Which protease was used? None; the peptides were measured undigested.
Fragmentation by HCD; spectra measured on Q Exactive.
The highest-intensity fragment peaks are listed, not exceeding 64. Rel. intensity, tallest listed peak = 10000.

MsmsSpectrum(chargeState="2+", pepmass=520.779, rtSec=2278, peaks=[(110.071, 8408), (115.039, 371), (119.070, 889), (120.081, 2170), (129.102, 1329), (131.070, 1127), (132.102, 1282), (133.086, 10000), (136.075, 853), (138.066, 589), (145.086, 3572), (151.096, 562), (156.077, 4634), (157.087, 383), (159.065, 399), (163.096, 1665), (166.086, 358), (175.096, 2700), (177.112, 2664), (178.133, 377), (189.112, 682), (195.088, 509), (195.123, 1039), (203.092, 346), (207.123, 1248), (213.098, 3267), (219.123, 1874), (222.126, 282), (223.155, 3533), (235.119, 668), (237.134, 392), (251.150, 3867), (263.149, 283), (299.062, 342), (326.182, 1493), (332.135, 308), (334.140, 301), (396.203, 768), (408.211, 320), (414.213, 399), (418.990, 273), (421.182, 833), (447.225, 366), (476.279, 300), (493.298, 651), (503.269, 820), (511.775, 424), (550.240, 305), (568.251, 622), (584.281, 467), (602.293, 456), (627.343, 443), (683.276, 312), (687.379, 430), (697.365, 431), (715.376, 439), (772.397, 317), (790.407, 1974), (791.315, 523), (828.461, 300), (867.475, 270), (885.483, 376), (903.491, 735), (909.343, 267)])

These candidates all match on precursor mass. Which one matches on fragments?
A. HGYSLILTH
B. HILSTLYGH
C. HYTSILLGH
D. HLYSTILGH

Which one? D, HLYSTILGH. b and y ions matched to peaks: 4 for A, 7 for B, 8 for C and 12 for D.

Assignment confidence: 0.99
Explained peaks: 110.07 -> imm. H, 136.08 -> imm. Y, 138.07 -> y_1-H2O, 156.08 -> y_1, 195.09 -> y_2-H2O, 213.10 -> y_2, 223.16 -> a_2, 251.15 -> b_2, 326.18 -> y_3, 396.20 -> b_3-H2O, 414.21 -> b_3, 511.78 -> p-H2O 2+, 584.28 -> b_5-H2O, 602.29 -> b_5, 627.34 -> y_6, 687.38 -> a_6, 697.37 -> b_6-H2O, 715.38 -> b_6, 772.40 -> y_7-H2O, 790.41 -> y_7, 828.46 -> b_7, 867.48 -> b_8-H2O, 885.48 -> b_8, 903.49 -> y_8